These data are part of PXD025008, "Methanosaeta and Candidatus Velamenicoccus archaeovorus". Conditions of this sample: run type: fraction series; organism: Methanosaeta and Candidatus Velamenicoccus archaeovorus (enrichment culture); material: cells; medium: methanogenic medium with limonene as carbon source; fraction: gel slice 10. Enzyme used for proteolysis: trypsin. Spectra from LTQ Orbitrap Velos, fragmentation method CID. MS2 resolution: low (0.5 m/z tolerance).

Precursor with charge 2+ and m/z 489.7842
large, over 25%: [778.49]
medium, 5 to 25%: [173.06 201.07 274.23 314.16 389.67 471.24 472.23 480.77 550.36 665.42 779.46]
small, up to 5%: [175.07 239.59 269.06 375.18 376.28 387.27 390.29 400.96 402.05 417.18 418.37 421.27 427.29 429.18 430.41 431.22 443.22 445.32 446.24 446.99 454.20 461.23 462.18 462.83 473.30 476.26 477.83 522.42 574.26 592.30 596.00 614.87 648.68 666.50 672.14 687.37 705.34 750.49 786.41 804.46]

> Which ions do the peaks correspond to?
175.07 y1 +R
274.23 y2 +V
387.27 y3 +L
550.36 y4 +Y
665.42 y5 +D
778.49 y6 +L
389.67 y6++
201.07 b2 +SI
314.16 b3 +L
429.18 b4 +D
592.30 b5 +Y
705.34 b6 +L
804.46 b7 +V
687.37 b6-H2O
786.41 b7-H2O
173.06 a2
480.77 parent-H2O++
666.50 y5 13C
779.46 y6 13C

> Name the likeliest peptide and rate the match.
SILDYLVR [99%]

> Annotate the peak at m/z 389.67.
Identity of m/z 389.67: y6++ - the last 6 residues (LDYLVR), charge 2+.

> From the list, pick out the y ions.
y1, y2, y3, y4, y5 and y6.

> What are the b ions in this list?
b2, b3, b4, b5, b6 and b7.

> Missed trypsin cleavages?
None were missed.